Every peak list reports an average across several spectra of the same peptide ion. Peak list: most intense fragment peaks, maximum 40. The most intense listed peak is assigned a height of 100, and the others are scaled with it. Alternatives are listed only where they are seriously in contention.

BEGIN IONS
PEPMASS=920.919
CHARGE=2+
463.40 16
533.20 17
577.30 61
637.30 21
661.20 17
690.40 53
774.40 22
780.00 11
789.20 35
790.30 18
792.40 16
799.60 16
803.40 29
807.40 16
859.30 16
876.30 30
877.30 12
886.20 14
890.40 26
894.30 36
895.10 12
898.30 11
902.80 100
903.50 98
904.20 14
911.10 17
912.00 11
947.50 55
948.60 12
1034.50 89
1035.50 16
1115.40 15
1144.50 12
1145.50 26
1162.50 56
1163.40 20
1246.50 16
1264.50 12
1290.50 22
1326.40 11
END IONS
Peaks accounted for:
577.30  y5
690.40  y6 +L
803.40  y7 +L
890.40  y8 +S
947.50  y9 +G
1034.50  y10 +S
1162.50  y11 +Q
1290.50  y12 +Q
799.60  y15++ +GCF
807.40  b7
894.30  b8 +S
1264.50  b12
1144.50  y11-H2O
1145.50  y11-NH3
533.20  b5-H2O
661.20  b6-H2O
789.20  b7-H2O
876.30  b8-H2O
1246.50  b12-H2O
948.60  y9 iso1
1035.50  y10 iso1
1163.40  y11 iso1
Likeliest peptide: ENGCFQQSGSLLNNAMK
Confidence: 99%
Close rivals: none close
Mods: none | Calculated monoisotopic mass: 1839.8244 Da | From protein: Alpha-1-macroglobulin (A1m, Q63041) | Organism: Rattus norvegicus | Residues the ladder does not order: E1-N2, G3-F5, N13-K17

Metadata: Sample from Rattus norvegicus. Fragmentation mode: CID. Low-resolution MS/MS; allow 0.5 m/z on fragment masses.